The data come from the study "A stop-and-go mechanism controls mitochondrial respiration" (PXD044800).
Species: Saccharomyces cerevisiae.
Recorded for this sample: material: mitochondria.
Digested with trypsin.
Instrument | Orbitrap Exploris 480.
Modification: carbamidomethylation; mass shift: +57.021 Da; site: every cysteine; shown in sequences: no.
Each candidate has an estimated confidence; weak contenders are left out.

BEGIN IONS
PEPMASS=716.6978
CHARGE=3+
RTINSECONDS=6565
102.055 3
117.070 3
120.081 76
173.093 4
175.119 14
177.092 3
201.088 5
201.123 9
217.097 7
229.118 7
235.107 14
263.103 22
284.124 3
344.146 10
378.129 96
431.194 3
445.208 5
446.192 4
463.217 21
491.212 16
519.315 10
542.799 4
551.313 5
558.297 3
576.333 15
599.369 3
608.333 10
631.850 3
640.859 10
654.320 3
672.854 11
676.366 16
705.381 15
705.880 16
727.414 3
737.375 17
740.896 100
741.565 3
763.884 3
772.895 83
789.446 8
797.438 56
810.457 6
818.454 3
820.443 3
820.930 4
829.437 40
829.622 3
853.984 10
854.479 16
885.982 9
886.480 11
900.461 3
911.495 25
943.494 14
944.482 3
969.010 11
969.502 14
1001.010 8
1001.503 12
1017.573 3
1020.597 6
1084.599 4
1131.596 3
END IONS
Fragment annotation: y1 +R at 175.119; y9^2+ at 551.313; y10^2+ +N at 608.333; y11^2+ +E at 672.854; y12^2+ +E at 737.375; y13^2+ +A at 772.895; y14^2+ +I at 829.437; y15^2+ +L at 885.982; y16^2+ +D at 943.494; y17^2+ +D at 1001.010; b2 +FD at 263.103; b3 +D at 378.129; b4 +L at 491.212; y6-NH3 at 727.414; y9-NH3 at 1084.599; y9-CH4SO^2+ at 519.315; y9-NH3^2+ at 542.799; y10-CH4SO^2+ at 576.333; y11-CH4SO^2+ at 640.859; y12-CH4SO^2+ at 705.381; y13-CH4SO^2+ at 740.896; y13-H2O^2+ at 763.884; y14-CH4SO^2+ at 797.438; y14-NH3^2+ at 820.930; y15-CH4SO^2+ at 853.984; y16-CH4SO^2+ at 911.495; y17-CH4SO^2+ at 969.010; a2 at 235.107; a4 at 463.217; int. TA at 173.093; int. AE at 201.088; int. DL-CO at 201.123; int. DL at 229.118; int. DDL at 344.146; immonium E at 102.055; immonium F at 120.081; y12-CH4SO^2+ isotope at 705.880; y15-CH4SO^2+ isotope at 854.479; y15^2+ isotope at 886.480; y17^2+ isotope at 1001.503
First choice: FDDLIAEENPIM[+15.9949]QTALRR, probability 99%
Elemental formula: C92H150N26O31S
Precursor error: +1.6 ppm
Bonds covered: 10 of 17
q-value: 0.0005
Protein: Cytochrome b-c1 complex subunit 7, mitochondrial (QCR7, P00128)
Position in protein: 45-62
Protein's organism: Saccharomyces cerevisiae